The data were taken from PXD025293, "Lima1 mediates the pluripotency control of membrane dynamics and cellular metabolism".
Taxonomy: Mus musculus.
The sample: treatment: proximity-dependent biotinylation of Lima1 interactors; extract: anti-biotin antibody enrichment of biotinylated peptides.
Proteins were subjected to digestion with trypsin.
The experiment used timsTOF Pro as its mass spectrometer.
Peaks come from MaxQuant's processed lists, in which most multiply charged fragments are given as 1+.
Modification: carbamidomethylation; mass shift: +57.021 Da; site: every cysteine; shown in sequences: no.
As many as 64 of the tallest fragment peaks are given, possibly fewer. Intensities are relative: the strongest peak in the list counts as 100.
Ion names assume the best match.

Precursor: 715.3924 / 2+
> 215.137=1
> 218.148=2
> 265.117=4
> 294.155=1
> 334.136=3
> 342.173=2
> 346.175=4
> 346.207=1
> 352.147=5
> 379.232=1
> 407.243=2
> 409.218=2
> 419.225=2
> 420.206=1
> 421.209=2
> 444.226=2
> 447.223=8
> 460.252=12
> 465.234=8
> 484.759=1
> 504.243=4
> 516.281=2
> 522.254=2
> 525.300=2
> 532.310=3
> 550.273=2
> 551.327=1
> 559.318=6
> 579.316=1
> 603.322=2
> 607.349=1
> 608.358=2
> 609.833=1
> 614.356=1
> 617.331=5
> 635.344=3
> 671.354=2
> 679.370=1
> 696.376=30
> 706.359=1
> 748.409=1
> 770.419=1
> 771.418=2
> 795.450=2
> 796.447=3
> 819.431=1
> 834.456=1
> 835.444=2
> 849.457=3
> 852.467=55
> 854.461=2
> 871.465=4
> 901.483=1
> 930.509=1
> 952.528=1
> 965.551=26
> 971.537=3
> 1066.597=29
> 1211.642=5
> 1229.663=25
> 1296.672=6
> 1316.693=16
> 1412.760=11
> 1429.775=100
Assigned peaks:
- 215.137: int TL
- 218.148: y2+
- 265.117: int YT
- 294.155: int GVH
- 346.175: b3-H2O+
- 346.207: y3+
- 352.147: int SYT
- 447.223: b4-H2O+
- 460.252: y4+
- 465.234: b4+
- 559.318: y5+
- 617.331: b6-H2O+
- 635.344: b6+
- 696.376: y6+
- 795.450: y7+
- 835.444: y8-NH3+
- 852.467: y8+
- 871.465: b8+
- 952.528: b9-H2O+
- 965.551: y9+
- 1066.597: y10+
- 1211.642: y11-H2O+
- 1229.663: y11+
- 1316.693: y12+
- 1429.775: precursor+
Sequence: LSYTLGVHVNQAK
Confidence: confident
Mods: none; Molecular formula: C64H104N18O19; Monoisotopic mass: 1428.7725 Da; Mass error: -1.6 ppm; Explained intensity: 81%; Bonds covered: 11 of 12; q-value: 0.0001; Source protein: DNA polymerase delta subunit 3 (Pold3, Q9EQ28); Location: 26-38; Precursor neutral mass: 1428.770 Da; Cleavage: one end was not made by the enzyme